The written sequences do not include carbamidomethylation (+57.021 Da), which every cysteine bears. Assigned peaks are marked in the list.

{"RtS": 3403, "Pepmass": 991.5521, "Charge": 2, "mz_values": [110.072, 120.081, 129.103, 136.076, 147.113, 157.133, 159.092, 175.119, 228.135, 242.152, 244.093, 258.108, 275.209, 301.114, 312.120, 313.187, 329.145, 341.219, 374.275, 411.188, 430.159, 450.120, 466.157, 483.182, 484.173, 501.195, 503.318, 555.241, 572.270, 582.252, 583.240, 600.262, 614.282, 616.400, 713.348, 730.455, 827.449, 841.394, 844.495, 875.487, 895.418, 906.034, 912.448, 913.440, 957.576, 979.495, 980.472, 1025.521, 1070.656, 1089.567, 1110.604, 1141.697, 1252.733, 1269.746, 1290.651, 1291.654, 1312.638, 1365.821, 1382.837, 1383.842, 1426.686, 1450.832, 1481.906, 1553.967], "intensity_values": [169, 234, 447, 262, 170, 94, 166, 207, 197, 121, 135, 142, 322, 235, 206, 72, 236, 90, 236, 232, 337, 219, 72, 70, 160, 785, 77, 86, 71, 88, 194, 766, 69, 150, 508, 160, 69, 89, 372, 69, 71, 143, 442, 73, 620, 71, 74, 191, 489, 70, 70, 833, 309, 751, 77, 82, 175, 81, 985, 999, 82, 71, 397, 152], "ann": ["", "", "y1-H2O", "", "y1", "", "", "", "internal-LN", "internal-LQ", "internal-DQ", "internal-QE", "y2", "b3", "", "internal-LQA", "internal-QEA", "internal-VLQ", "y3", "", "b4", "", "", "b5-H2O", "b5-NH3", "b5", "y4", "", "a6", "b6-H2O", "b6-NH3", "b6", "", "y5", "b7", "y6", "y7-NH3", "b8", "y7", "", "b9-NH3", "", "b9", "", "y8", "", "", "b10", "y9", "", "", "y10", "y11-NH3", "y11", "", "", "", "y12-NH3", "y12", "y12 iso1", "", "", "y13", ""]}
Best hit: GDQEAVLQAILNNLEVKK
Match probability: 0.99
Modified residues: none; Calculated monoisotopic mass: 1981.0844 Da; Error: +2.6 ppm; Bonds covered: 15 of 17; Residues the ladder does not order: G1-Q3

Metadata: Species sampled: Homo sapiens. The sample was digested using trypsin. Fragmented using HCD.